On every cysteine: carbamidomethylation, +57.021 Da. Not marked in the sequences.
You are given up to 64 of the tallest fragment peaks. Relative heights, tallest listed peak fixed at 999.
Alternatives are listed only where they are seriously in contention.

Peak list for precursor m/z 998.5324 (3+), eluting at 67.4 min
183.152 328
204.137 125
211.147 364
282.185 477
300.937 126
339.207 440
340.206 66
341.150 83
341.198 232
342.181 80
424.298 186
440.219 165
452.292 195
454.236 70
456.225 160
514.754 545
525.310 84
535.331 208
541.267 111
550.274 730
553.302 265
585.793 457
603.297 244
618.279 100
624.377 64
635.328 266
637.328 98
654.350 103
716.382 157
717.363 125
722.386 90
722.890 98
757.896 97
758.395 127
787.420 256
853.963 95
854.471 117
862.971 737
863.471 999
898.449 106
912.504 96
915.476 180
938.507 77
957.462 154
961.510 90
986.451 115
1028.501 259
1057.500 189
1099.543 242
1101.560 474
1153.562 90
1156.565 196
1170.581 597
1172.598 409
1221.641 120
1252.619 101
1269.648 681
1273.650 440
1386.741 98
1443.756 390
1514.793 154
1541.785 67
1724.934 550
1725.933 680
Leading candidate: IPENVTSSEAAAVPLAGLTAWQALFDHGK (confidence 95%) / PIENVTSSEAAAVPLAGLTAWQALFDHGK (confidence 5%)
PTMs: none | Formula: C135H209N35O42 | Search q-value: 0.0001 | Source protein: NADP-dependent oxidoreductase (RAK27_09380, A0AAW9K3T0) | Location: 113-141 | Precursor neutral mass: 2992.575 Da | Order not fixed by the main ion series: I1-P2, E3-N4, S7-E9, P14-L15, G28-K29
Fragment annotation for the leading candidate: 183.152 is a2 | 204.137 is y2 | 211.147 is b2 | 282.185 is internal PLA | 339.207 is internal AAVP | 341.150 is internal PEN | 341.198 is y3 | 440.219 is internal PENV | 452.292 is internal PLAGL | 454.236 is b4 | 456.225 is y4 | 525.310 is a5 | 541.267 is internal PENVT | 553.302 is b5 | 603.297 is y5 | 637.328 is y11^2 | 654.350 is b6 | 716.382 is y6 | 722.386 is y13^2 | 722.890 is y13^2 iso1 | 757.896 is y14^2 | 758.395 is y14^2 iso1 | 787.420 is y7 | 853.963 is y16-18^2 | 854.471 is y16-18^2 iso1 | 862.971 is y16^2 | 863.471 is y16^2 iso1 | 898.449 is y8-17 | 912.504 is y17^2 | 915.476 is y8 | 957.462 is b9 | 1028.501 is b10 | 1099.543 is b11 | 1101.560 is y9 | 1153.562 is b12-17 | 1170.581 is b12 | 1172.598 is y10 | 1252.619 is b13-17 | 1269.648 is b13 | 1273.650 is y11 | 1386.741 is y12 | 1443.756 is y13 | 1514.793 is y14 | 1724.934 is y16 | 1725.933 is y16 iso1

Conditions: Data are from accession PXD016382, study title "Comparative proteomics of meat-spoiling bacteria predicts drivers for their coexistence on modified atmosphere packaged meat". Sample details: material: bacterial cells; medium: meat simulation medium; time: exponential growth phase. Proteolytic enzyme: trypsin. Instrument: Q Exactive HF-X; fragmentation: HCD.